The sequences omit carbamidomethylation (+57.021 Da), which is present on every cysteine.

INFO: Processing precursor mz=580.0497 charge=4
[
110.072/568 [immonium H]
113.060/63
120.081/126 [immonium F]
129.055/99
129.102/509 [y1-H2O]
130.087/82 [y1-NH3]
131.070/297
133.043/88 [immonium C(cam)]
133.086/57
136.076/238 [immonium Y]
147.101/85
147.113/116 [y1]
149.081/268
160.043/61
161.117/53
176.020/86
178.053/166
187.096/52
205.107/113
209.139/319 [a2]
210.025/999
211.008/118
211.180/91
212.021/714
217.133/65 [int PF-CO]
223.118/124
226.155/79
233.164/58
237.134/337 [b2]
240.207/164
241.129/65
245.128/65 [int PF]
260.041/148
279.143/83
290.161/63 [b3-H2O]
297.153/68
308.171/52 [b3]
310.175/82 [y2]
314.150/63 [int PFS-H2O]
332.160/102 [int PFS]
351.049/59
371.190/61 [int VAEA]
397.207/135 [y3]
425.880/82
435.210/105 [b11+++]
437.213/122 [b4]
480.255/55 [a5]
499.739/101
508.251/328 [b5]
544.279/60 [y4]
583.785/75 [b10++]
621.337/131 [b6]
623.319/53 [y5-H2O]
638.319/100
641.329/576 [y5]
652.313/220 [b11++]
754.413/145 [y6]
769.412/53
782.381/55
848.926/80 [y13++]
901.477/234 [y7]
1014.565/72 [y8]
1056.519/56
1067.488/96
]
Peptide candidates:
  HVAEAICKEQHLFLPFSYK, 99%
Elemental formula: C108H161N27O28S
Calculated monoisotopic mass: 2316.1725 Da
Mass error: -1.2 ppm
Cleavages seen: 14 of 18
Neutral mass: 2316.170 Da
Order not fixed by the main ion series: H1-V2, C7-Q10

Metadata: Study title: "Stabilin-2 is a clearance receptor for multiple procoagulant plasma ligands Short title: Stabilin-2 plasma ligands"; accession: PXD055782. The sample analysed here came from Homo sapiens. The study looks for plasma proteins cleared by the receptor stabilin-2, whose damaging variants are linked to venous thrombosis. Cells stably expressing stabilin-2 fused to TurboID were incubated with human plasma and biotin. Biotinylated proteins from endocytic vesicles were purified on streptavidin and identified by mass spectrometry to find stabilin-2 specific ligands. Sample details: material: cultured cells incubated with human plasma; treatment: human plasma and biotin (TurboID proximity labeling); extract: streptavidin pull-down of biotinylated proteins. The peptides result from digestion with trypsin. Fragmentation by HCD; spectra measured on Q Exactive.